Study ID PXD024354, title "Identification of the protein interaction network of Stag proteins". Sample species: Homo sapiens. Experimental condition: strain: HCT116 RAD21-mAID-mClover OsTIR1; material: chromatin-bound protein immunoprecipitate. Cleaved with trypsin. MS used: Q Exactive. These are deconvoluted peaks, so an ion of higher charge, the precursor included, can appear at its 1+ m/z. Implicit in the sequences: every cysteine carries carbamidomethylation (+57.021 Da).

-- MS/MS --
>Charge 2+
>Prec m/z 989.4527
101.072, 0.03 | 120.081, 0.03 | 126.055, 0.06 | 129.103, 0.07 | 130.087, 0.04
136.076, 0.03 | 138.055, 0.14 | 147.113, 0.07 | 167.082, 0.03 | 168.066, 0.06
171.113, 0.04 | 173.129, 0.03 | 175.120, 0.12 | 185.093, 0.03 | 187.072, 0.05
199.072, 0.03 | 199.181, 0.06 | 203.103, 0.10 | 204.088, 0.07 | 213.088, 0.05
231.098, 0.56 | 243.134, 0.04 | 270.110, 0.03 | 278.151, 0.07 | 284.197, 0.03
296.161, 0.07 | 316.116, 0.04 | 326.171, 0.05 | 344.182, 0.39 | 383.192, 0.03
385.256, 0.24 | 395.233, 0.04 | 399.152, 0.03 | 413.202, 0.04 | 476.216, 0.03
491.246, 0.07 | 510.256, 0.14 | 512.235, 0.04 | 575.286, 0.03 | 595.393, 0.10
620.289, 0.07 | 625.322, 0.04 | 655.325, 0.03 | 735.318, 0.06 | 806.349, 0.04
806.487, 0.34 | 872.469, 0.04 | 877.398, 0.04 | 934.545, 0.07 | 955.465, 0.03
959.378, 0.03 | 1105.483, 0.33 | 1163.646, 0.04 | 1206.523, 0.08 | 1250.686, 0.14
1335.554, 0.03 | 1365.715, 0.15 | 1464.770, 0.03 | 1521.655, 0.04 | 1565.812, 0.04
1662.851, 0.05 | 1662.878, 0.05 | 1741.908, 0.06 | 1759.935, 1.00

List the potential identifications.
TELLGEETPMAADEGSAEK
Confidence: 99%

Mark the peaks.
y1	147.113
y5	491.246
y6	620.289
y7	735.318
y8	806.349
y9	877.398
y11	1105.483
y12	1206.523
y15	1521.655
b2	231.098
b3	344.182
y1-H2O	129.103
y1-NH3	130.087
b2-H2O	213.088
b3-H2O	326.171
b6-H2O	625.322
a2	203.103
internal LLG	284.197
internal GEE	316.116

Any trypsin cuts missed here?
Count: 0.

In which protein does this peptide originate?
Histone-lysine N-methyltransferase EHMT1 (EHMT1, Q9H9B1), residues 23 to 41.

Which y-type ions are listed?
y1, y5, y6, y7, y8, y9, y11, y12 and y15.